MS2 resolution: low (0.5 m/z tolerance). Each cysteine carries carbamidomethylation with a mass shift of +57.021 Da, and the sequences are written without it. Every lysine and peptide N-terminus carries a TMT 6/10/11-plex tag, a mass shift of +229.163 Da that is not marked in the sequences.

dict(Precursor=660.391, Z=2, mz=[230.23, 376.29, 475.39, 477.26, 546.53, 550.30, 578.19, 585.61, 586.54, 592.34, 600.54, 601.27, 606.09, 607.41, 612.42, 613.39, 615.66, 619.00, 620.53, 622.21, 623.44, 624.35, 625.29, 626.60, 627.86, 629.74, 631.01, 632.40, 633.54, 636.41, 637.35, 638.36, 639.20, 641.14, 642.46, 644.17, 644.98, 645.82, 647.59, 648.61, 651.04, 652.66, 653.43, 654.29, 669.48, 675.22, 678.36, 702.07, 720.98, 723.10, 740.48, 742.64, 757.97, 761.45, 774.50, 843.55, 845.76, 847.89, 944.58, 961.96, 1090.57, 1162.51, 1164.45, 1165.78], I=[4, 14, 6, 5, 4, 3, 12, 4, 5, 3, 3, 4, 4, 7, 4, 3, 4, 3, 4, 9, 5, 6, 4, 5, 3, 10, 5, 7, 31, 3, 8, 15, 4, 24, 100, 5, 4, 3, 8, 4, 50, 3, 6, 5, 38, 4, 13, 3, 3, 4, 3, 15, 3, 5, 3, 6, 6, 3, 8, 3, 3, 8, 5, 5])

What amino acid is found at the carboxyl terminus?
Lysine, i.e. K.

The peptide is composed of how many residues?
Peptide length = 8 residues.

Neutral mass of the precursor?
By the relation M = (m/z − 1.00728) × 2, M is 1318.767 Da.

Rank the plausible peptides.
SCTPVAVK 0.99

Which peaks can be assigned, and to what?
376.29 [y1]; 475.39 [y2]; 546.53 [y3]; 742.64 [y5]; 843.55 [y6]; 477.26 [b2]; 578.19 [b3]; 774.50 [b5]; 944.58 [b7]; 550.30 [a3]; 651.04 [parent-18^2]

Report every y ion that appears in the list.
y1, y2, y3, y5 and y6.

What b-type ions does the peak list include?
b2, b3, b5 and b7.